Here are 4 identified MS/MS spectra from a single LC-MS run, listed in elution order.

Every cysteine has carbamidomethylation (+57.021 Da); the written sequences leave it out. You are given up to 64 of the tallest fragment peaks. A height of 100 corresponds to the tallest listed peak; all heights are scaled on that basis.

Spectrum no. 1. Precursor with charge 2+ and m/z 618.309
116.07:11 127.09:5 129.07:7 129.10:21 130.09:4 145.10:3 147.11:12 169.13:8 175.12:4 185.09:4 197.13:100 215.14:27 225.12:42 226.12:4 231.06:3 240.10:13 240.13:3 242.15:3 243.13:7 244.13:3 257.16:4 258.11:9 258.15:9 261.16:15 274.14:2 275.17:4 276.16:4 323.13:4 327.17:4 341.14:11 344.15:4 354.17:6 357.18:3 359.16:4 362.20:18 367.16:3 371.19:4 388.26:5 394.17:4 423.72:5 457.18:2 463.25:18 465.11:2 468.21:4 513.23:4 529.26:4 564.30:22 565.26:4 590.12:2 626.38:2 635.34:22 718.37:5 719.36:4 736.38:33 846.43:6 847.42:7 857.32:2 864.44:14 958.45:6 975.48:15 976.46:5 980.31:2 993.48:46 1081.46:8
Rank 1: (ac)-TVEQTATTTNK (prob. 99%)
Assigned peaks: 116.07 a1; 129.10 y1-H2O; 130.09 y1-NH3; 147.11 y1; 215.14 a2; 225.12 b2-H2O; 240.10 EQ-H2O internal; 243.13 b2; 244.13 y2-NH3; 258.11 EQ internal; 261.16 y2; 274.14 y5-NH3^2; 341.14 EQT-H2O internal; 354.17 b3-H2O; 357.18 VEQ internal; 359.16 EQT internal; 362.20 y3; 423.72 y8-H2O^2; 463.25 y4; 564.30 y5; 635.34 y6; 718.37 y7-H2O; 719.36 y7-NH3; 736.38 y7; 846.43 y8-H2O; 847.42 y8-NH3; 864.44 y8; 976.46 y9-NH3; 993.48 y9

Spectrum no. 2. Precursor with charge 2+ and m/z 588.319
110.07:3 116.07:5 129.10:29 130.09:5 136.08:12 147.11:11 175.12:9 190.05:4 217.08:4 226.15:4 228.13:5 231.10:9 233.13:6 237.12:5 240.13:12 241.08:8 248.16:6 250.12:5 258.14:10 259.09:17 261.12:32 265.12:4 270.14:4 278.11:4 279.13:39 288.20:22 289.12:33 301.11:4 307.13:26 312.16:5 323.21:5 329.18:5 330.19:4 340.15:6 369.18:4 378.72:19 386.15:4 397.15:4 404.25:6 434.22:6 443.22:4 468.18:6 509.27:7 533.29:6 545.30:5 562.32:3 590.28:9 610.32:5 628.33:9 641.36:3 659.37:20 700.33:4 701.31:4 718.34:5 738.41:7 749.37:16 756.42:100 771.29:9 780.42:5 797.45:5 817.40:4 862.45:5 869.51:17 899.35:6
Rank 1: (ac)-TYIPPKGETK (prob. 99%)
Assigned peaks: 116.07 a1; 129.10 y1-H2O; 130.09 y1-NH3; 136.08 Imm-Y; 147.11 y1; 226.15 PK internal; 231.10 ET internal; 248.16 y2; 279.13 a2; 289.12 b2-H2O; 307.13 b2; 323.21 PPK internal; 330.19 y6^2; 378.72 y7^2; 434.22 y4; 509.27 PPKGE internal; 562.32 y5; 610.32 PPKGET internal; 641.36 y6-H2O; 659.37 y6; 738.41 y7-H2O; 756.42 y7; 869.51 y8

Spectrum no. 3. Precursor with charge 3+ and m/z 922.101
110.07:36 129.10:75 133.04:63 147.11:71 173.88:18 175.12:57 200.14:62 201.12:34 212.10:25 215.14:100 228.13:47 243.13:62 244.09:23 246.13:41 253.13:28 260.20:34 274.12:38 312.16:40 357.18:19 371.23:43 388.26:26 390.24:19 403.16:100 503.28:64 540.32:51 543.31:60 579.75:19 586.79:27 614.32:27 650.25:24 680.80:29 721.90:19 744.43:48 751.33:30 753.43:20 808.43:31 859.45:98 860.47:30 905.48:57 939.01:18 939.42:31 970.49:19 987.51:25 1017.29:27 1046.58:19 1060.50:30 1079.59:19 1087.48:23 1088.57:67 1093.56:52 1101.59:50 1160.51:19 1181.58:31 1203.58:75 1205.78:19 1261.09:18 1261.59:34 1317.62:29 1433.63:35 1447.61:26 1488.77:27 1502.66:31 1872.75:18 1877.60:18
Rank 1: IECLQGDRDLCSLDTQDLQDQLK with an M+1 precursor (prob. 90%)
Assigned peaks: 129.10 y1-H2O; 133.04 Imm-C(cam); 147.11 y1; 201.12 SL internal; 215.14 a2; 243.13 b2; 244.09 QD internal; 246.13 CL-CO internal; 260.20 y2; 274.12 CL internal; 357.18 QDL internal; 371.23 y3-NH3; 388.26 y3; 403.16 b3; 503.28 y4; 614.32 y5-NH3; 680.80 b11^2; 744.43 y6; 859.45 y7; 970.49 y8-NH3; 987.51 y8; 1060.50 y18^2; 1087.48 b9; 1088.57 y9; 1203.58 y10; 1261.09 y21^2; 1261.59 y21^2 iso1

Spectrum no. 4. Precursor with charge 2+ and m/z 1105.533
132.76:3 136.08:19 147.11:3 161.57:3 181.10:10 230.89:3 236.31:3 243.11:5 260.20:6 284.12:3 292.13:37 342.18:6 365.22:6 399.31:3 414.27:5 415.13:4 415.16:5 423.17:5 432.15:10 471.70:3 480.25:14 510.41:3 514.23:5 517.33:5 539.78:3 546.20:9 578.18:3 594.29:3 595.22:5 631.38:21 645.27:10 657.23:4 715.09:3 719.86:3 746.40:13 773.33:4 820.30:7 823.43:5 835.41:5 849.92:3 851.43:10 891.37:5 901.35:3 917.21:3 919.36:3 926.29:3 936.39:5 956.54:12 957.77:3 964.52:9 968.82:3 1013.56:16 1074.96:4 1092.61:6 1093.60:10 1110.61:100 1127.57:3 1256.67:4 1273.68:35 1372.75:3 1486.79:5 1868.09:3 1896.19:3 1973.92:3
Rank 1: YQMGDQNVYPGPIDNSGLLK with an M+1 precursor (prob. 90%)
Assigned peaks: 136.08 Imm-Y; 147.11 y1; 243.11 QN internal; 260.20 y2; 292.13 b2; 342.18 QNV internal; 365.22 PGPI internal; 415.16 GDQN internal; 423.17 b3; 432.15 QMGD internal; 480.25 PGPID internal; 517.33 y5; 594.29 PGPIDN internal; 595.22 b5; 631.38 y6; 746.40 y7; 820.30 b7-NH3; 919.36 b8-NH3; 936.39 b8; 956.54 y9; 1013.56 y10; 1092.61 y11-H2O; 1093.60 y11-NH3; 1110.61 y11; 1273.68 y12; 1372.75 y13; 1486.79 y14

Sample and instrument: The analysed material came from Homo sapiens. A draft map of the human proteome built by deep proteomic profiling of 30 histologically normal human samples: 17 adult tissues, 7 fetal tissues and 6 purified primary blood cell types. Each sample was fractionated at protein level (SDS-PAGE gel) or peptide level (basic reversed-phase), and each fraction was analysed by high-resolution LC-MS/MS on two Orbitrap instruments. Experimental condition: clinical group: histologically normal; time: adult; material: natural killer cells; extract: SDS-PAGE gel protein fractionation; method: gel fractionation, LTQ Orbitrap Elite; fraction: 18. Peptides were produced with trypsin as the protease. The peptide ions were fragmented by HCD.